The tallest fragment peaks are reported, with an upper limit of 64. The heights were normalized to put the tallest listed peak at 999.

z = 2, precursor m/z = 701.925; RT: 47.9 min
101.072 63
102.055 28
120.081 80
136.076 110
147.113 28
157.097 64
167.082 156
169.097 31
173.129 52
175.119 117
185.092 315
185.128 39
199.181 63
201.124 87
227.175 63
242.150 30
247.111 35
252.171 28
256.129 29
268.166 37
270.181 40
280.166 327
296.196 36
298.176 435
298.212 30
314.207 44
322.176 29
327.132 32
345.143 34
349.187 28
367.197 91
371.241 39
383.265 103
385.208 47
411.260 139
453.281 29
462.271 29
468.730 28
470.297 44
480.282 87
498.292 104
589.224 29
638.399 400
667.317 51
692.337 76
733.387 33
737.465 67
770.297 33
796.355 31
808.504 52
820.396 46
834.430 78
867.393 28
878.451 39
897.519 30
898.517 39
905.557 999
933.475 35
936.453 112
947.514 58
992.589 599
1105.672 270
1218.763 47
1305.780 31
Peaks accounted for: 175.119 -> y1, 371.241 -> y3, 638.399 -> y6, 737.465 -> y7, 808.504 -> y8, 905.557 -> y9, 453.281 -> y9 2+, 992.589 -> y10, 1105.672 -> y11, 1218.763 -> y12, 1305.780 -> y13, 185.092 -> b2, 298.176 -> b3, 411.260 -> b4, 498.292 -> b5, 167.082 -> b2-H2O, 280.166 -> b3-H2O, 480.282 -> b5-H2O, 157.097 -> a2, 270.181 -> a3, 383.265 -> a4, 470.297 -> a5, 169.097 -> int(PA), 173.129 -> int(SI-CO), 199.181 -> int(IL-CO), 201.124 -> int(SI), 227.175 -> int(IL), 256.129 -> int(SPA), 268.166 -> int(PAV), 296.196 -> int(VPV), 314.207 -> int(SIL)
Leading candidate: PSILSPAVPVAPVR (confident, 99%)
Modified residues: none; Elemental formula: C65H111N17O17; Theoretical neutral mass: 1401.8344 Da; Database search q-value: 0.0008; Protein: General secretion pathway protein D (gspD, P74189); Protein positions: 170-183; Species: Synechocystis sp.; Measured neutral mass: 1401.835 Da; Stretches of unproven order: P9-A11, P12-V13

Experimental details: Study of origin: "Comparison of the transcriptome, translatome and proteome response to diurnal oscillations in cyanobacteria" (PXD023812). The sample analysed here came from Synechocystis sp. PCC 6803 substr. GT-I. Sample conditions: strain: PCC 6803 substrain GT-I; material: cells; medium: BG-11; setting: turbidostat photobioreactor, artificial day-night light regime, 7% CO2. The proteins underwent trypsin digestion. The fragmentation method was HCD, and the measurements were made on Q Exactive HF.